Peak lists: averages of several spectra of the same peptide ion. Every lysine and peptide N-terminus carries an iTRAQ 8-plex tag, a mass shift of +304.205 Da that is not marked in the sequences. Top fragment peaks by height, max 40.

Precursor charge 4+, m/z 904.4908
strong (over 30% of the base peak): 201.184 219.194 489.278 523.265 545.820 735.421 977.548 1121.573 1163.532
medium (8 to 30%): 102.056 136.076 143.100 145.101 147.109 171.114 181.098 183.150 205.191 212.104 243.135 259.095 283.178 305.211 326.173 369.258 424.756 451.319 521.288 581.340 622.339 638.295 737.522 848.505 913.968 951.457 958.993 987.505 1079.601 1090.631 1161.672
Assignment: TDTLLEIAVLPLDSYAKPDIEAN(+0.98)YQGR, 0.99
Modifications: deamidation on N23
Formula: C148[13C]14H260N38[15N]2O52
Calculated mass: 3613.9341 Da
Cleavages seen: 13 of 26
Fragment ions: imm. E at 102.056; imm. Y at 136.076; AV internal at 171.114; LE internal at 243.135; intact tag at 305.211; PLD internal at 326.173; b2 at 521.288; y4 at 523.265; b3 at 622.339; y5 at 638.295; b4 at 735.421; b5 at 848.505; y8 at 951.457; y14^2+ at 958.993; b6 at 977.548; b7 at 1090.631; y17^2+ at 1121.573; b8 at 1161.672; y10 at 1163.532

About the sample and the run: The sample is from Escherichia coli. Acquired with HCD fragmentation.